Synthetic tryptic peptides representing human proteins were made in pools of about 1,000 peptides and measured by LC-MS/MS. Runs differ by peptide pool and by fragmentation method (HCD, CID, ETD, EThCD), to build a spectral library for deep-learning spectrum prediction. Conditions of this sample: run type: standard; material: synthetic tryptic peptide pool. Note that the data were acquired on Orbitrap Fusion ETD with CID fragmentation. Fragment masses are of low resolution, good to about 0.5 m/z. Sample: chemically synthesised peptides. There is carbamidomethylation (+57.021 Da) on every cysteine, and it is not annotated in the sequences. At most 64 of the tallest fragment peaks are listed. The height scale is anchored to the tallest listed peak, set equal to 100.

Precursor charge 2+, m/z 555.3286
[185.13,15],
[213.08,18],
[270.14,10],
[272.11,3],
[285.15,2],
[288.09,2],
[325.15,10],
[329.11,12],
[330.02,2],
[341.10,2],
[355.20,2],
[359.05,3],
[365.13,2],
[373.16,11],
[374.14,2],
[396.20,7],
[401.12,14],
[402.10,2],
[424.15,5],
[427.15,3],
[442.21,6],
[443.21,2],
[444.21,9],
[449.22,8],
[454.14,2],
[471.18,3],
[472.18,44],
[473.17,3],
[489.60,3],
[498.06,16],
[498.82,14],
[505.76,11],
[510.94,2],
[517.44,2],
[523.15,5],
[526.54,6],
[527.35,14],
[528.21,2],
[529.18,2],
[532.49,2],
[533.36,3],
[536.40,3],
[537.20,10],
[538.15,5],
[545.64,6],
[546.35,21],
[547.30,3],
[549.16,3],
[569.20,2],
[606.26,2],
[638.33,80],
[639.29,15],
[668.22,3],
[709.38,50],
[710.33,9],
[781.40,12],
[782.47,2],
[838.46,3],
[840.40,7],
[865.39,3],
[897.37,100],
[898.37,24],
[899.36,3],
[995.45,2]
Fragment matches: 272.11 -> y2 | 329.11 -> y3 | 442.21 -> y4 | 638.33 -> y6 | 709.38 -> y7 | 355.20 -> y7^2 | 840.40 -> y8 | 897.37 -> y9 | 449.22 -> y9^2 | 505.76 -> y10^2 | 213.08 -> b2 | 270.14 -> b3 | 401.12 -> b4 | 472.18 -> b5 | 569.20 -> b6 | 668.22 -> b7 | 781.40 -> b8 | 838.46 -> b9 | 424.15 -> y4-H2O | 454.14 -> b5-H2O | 185.13 -> a2 | 373.16 -> a4 | 444.21 -> a5 | 546.35 -> precursor-H2O^2 | 402.10 -> b4 13C | 443.21 -> y4 13C | 473.17 -> b5 13C | 639.29 -> y6 13C | 710.33 -> y7 13C | 782.47 -> b8 13C | 898.37 -> y9 13C
Shortlist:
  VLGMAPVLGPR	very high, 99%
PTMs: none; Calculated mass: 1108.6427 Da; Precursor error: -0.0 ppm; Explained intensity: 77%; Cleavages seen: 9 of 10; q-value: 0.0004; Order not fixed by the main ion series: P10-R11